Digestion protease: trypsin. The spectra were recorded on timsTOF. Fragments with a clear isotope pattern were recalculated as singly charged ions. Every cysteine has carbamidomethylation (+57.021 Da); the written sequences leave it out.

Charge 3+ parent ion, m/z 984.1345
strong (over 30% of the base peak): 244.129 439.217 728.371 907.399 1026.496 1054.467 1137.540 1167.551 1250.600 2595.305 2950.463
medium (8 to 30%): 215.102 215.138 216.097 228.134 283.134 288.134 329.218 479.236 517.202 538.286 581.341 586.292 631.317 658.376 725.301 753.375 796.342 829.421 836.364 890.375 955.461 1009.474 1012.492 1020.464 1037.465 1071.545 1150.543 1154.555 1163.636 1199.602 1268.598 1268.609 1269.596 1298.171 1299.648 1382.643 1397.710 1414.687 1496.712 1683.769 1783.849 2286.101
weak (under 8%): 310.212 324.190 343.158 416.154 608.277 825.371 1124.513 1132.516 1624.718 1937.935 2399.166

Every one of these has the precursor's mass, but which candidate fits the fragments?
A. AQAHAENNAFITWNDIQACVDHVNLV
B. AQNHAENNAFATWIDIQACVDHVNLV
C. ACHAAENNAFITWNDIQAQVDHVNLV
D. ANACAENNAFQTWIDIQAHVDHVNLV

A, that is, AQAHAENNAFITWNDIQACVDHVNLV.

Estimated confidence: 99%
Peak identities: 215.102 [internal VD] | 215.138 [internal IT] | 228.134 [internal NL] | 288.134 [internal TW] | 343.158 [internal NDI] | 416.154 [internal WND] | 479.236 [b5] | 517.202 [internal TWND] | 581.341 [y5] | 608.277 [b6] | 836.364 [b8] | 890.375 [b9-NH3] | 907.399 [b9] | 955.461 [y8] | 1009.474 [y9-NH3] | 1026.496 [y9] | 1054.467 [b10] | 1137.540 [y10-NH3] | 1154.555 [y10] | 1167.551 [b11] | 1250.600 [b12-H2O] | 1268.598 [b12] | 1269.596 [b12 13C] | 1496.712 [y13] | 1783.849 [y15]